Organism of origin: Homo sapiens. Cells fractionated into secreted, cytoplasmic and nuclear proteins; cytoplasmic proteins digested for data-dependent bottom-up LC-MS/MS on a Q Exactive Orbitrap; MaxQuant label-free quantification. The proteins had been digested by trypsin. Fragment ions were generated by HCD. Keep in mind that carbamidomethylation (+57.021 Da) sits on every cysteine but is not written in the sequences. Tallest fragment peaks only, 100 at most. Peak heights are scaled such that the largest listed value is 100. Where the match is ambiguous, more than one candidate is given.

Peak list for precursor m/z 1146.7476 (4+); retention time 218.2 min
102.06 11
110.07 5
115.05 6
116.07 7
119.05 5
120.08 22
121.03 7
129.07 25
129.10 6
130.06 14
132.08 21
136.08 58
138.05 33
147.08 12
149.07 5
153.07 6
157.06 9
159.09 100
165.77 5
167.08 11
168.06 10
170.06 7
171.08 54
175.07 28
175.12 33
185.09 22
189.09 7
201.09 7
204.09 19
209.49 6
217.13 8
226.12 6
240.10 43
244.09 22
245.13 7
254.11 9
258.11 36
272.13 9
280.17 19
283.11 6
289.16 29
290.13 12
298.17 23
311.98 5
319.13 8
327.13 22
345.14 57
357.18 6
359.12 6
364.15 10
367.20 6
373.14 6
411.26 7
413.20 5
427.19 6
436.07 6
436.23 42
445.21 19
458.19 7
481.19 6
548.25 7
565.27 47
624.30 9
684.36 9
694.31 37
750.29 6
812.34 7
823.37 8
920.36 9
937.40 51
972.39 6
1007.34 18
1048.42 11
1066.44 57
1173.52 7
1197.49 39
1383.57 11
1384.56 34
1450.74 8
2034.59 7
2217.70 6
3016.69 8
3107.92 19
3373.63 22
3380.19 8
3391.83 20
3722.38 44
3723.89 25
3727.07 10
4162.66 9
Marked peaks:
y1 175.12
y2 289.16
y3 436.23
y4 565.27
y5 694.31
y7 937.40
y8 1066.44
y9 1197.49
y10 1383.57
b2 175.07
y2-NH3 272.13
y4-NH3 548.25
y7-NH3 920.36
y8-H2O 1048.42
b2-H2O 157.06
b3-H2O 258.11
b4-H2O 345.14
a2 147.08
int SP-H2O 167.08
int ST-H2O 171.08
int SP 185.09
int ST 189.09
int AE 201.09
int PF-CO 217.13
int NE 244.09
int PF 245.13
int PSI-H2O 280.17
int PSI 298.17
int DNP 327.13
int INE 357.18
int NED 359.12
int AEY 364.15
int ENE 373.14
int PSII 411.26
int PFAE 445.21
int NEDV 458.19
int YMW 481.19
imm. E 102.06
imm. H 110.07
imm. F 120.08
imm. Y 136.08
imm. W 159.09
y10 iso1 1384.56
Plausible peptides: {"SSTSPSIINEDVIINGHSHEDDNPFAEYMWMENEEEFNR at M+1": "70%", "SSTSPSIINEDVIIN[Deamidated]GHSHEDDNPFAEYMWMENEEEFNR": "15%", "another sequence or form": "15%"}
Taxon: Homo sapiens